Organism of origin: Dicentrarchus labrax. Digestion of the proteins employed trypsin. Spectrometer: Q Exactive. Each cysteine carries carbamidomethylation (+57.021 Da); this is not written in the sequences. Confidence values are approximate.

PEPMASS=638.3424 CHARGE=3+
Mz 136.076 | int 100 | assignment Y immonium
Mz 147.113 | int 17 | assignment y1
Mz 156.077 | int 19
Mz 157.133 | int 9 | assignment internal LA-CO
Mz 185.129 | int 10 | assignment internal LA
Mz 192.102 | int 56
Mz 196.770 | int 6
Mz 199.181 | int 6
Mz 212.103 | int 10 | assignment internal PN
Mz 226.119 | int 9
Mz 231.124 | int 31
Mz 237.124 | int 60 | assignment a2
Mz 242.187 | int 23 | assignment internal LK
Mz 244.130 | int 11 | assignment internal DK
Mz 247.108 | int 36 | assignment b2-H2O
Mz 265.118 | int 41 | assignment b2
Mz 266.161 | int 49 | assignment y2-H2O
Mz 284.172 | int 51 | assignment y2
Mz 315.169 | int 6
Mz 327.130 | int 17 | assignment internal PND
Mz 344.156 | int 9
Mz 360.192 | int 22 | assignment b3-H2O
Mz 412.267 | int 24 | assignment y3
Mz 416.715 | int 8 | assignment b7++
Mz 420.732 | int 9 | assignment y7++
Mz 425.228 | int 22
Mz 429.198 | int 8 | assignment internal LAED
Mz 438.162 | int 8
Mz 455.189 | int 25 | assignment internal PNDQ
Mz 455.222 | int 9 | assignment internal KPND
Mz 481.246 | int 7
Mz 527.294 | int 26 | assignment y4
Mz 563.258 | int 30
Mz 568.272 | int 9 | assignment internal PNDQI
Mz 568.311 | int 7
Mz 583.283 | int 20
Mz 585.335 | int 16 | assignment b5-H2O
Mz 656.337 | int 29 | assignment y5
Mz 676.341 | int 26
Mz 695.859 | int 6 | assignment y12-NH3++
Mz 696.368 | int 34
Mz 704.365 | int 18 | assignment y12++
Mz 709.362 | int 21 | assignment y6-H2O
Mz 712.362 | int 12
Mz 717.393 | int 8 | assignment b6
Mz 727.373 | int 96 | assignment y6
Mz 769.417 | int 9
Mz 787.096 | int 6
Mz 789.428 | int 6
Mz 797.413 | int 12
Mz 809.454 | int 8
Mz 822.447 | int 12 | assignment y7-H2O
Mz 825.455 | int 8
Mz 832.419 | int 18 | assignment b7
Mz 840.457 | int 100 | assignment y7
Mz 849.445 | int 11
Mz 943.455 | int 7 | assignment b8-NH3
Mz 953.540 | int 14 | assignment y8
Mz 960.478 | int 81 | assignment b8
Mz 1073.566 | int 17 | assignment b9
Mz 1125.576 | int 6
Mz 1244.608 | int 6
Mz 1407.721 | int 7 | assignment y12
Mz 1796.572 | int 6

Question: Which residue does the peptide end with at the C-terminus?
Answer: K, that is, lysine.

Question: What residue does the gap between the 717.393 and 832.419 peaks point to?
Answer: They sit 115.026 apart, and that matches aspartate (D) (residue mass 115.027).

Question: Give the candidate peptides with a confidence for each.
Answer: YTLKPNDQILAEDKHK [confident]

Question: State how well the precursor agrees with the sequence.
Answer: The deviation from the calculated m/z of 638.3424 is 0.0 ppm.

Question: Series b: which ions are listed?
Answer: b2, b6, b7, b8 and b9.

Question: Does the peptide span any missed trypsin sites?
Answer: Cleavage did not occur after K14; the total is 1.